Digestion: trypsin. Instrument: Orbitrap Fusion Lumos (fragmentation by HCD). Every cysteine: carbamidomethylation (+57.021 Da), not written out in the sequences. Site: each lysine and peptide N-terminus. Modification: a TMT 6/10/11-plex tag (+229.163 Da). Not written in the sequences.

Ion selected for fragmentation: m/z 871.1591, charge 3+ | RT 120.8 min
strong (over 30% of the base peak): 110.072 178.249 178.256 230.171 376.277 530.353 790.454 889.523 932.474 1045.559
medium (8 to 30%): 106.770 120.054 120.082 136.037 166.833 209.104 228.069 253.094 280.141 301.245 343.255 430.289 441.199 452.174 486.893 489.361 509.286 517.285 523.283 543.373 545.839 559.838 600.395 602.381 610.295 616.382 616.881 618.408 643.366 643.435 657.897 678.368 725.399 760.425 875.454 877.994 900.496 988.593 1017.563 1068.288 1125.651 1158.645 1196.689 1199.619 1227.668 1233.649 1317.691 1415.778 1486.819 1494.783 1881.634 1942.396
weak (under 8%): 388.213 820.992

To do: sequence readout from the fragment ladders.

The precursor ion at m/z 871.1591 carries charge 3+, so its neutral mass is 2610.455 Da.

From a start of water plus a proton (19.018), the y ions read from the C-terminal end:
y1 376.277: +357.259 = K(+229.16)
y2 489.361: +113.084 = L/I
y3 618.408: +129.047 = E
y5 790.454: +172.046 = a gap consistent with D + G
y6 889.523: +99.069 = V
y7 988.593: +99.070 = V
y8 1125.651: +137.058 = H
y9 1196.689: +71.038 = A
MH+ - last y ion: 1414.77 = a gap, left open

With a proton (1.007) as the starting point, the b ladder from the N-terminus reads:
b1 343.255: +342.248 = L/I with the terminal +229.16
b2 430.289: +87.034 = S
b3 543.373: +113.084 = L/I
b4 600.395: +57.022 = G
b5 760.425: +160.030 = C(+57.02)
b6 875.454: +115.029 = D
b7 932.474: +57.020 = G
b8 1045.559: +113.085 = L/I
b9 1158.645: +113.086 = L/I
b 1415.778: +257.133 = a gap consistent with A + W, or R + T
b 1486.819: +71.041 = A

These steps get as far as LSLGCDGLL<257.133>AHVV<172.046>ELK, leaving the gaps open. Mass does not tell L from I, so L stands for either.

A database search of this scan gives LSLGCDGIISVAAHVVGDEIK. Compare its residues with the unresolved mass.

The gap of 257.133 is SVA, calculated 257.138.
The gap of 172.046 is GD, calculated 172.048.
Whole peptide: calculated 2610.446 Da, measured 2610.455.

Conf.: secure, 99%
Marked peaks: Imm-H = 110.072, internal AH = 209.104, tag ion = 230.171, internal AAH = 280.141, b(1) = 343.255, y(1) = 376.277, b(2) = 430.289, y(2) = 489.361, b(3) = 543.373, b(4) = 600.395, y(3) = 618.408, b(5) = 760.425, y(5) = 790.454, b(6) = 875.454, y(6) = 889.523, b(7) = 932.474, y(7) = 988.593, a(8) = 1017.563, b(8) = 1045.559, y(8) = 1125.651, b(9) = 1158.645, y(9) = 1196.689, b(10)-H2O = 1227.668, b(12) = 1415.778, b(13) = 1486.819